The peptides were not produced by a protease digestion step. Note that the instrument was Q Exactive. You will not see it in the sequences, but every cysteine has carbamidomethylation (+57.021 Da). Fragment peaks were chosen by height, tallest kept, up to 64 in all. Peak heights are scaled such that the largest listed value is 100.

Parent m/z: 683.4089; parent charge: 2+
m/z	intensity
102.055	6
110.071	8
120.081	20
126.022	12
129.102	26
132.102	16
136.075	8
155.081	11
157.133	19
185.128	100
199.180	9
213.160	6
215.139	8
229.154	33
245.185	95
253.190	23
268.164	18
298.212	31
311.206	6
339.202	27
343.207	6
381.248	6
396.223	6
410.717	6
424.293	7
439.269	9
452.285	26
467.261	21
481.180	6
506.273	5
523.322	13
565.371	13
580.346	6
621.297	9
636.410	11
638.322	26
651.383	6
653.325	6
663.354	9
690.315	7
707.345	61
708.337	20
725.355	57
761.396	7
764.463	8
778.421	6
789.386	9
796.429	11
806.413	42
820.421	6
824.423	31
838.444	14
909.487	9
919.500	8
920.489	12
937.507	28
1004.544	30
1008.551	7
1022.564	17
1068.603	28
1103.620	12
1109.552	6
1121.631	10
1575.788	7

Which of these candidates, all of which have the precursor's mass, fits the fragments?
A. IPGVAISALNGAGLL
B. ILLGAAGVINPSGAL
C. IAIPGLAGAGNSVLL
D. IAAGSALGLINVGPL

C, sequence IAIPGLAGAGNSVLL. Matched fragment ions of the b and y series: 4 for A, 1 for B, 11 for C and 3 for D.

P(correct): 0.99
Peak labels:
y1 132.102
a2 157.133
b2 185.128
y2 245.185
int. IPG 268.164
b3 298.212
int. AIPG 339.202
int. IPGL 381.248
int. PGLAG 396.223
a5 424.293
b5 452.285
int. PGLAGA 467.261
b6 565.371
b7 636.410
b9 764.463
b12-H2O 1004.544
b12 1022.564
y12 1068.603
b13-H2O 1103.620
b13 1121.631